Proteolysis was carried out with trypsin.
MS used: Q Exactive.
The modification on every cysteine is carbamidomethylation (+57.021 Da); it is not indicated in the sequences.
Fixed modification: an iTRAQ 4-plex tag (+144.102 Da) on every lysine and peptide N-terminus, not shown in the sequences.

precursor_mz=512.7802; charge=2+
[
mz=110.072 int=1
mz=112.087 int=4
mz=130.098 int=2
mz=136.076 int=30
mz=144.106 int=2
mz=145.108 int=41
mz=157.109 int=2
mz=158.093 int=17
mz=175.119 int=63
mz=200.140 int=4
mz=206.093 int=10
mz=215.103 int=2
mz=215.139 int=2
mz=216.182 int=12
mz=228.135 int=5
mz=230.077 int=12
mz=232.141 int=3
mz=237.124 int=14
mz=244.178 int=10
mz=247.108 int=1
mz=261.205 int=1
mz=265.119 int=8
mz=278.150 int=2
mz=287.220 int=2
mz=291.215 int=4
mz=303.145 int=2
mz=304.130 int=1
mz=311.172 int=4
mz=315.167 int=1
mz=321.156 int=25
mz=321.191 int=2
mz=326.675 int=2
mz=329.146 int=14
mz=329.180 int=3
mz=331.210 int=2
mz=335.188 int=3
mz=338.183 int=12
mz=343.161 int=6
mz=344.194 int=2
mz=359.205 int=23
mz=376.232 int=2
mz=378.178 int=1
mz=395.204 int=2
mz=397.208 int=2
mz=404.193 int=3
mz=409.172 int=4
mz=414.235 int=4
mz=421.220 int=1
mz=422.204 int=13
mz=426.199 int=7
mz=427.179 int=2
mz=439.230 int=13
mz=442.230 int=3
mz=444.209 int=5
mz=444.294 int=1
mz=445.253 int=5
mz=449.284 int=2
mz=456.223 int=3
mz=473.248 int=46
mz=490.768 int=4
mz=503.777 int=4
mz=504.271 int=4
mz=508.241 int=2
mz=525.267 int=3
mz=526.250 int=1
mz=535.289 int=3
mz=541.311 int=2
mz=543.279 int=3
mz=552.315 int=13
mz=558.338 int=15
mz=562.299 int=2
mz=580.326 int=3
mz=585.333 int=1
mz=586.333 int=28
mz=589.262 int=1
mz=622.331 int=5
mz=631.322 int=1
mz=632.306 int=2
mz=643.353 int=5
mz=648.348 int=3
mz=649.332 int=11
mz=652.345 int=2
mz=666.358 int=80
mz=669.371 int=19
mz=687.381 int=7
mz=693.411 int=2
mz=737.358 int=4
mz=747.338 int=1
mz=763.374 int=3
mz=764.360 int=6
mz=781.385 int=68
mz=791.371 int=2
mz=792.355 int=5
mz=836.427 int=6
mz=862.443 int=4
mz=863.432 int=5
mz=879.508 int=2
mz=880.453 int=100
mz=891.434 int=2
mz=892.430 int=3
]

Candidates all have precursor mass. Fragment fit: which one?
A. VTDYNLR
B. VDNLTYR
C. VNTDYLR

Candidate B.

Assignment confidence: confident, 99%
Explained peaks: R-NH3 immonium = 112.087 | Y immonium = 136.076 | tag ion = 145.108 | y1-H2O = 157.109 | y1-NH3 = 158.093 | y1 = 175.119 | NL-CO internal = 200.140 | LT internal = 215.139 | a1 = 216.182 | NL internal = 228.135 | DN internal = 230.077 | TY-CO internal = 237.124 | b1 = 244.178 | TY-H2O internal = 247.108 | TY internal = 265.119 | NLT-H2O internal = 311.172 | y2-NH3 = 321.156 | NLT internal = 329.180 | a2 = 331.210 | y2 = 338.183 | DNL internal = 343.161 | b2 = 359.205 | y3-H2O = 421.220 | y3-NH3 = 422.204 | y3 = 439.230 | DNLT internal = 444.209 | a3 = 445.253 | b3-NH3 = 456.223 | b3 = 473.248 | p-H2O^2 = 503.777 | p-NH3^2 = 504.271 | y4-NH3 = 535.289 | y4 = 552.315 | a4 = 558.338 | b4 = 586.333 | y5-H2O = 648.348 | y5-NH3 = 649.332 | y5 = 666.358 | b5-H2O = 669.371 | b5 = 687.381 | y6-H2O = 763.374 | y6-NH3 = 764.360 | y6 = 781.385